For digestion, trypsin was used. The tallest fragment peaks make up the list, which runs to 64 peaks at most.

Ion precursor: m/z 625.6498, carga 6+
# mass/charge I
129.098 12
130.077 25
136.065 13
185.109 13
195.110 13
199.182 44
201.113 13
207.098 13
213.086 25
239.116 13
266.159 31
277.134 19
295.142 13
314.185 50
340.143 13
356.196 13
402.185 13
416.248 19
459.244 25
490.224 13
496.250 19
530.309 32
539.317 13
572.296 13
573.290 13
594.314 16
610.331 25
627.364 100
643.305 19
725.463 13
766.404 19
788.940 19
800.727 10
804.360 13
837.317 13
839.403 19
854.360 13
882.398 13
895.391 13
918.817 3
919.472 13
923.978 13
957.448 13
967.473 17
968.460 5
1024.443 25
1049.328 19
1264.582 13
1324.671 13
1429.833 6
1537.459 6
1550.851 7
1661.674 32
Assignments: none
Best match: unidentified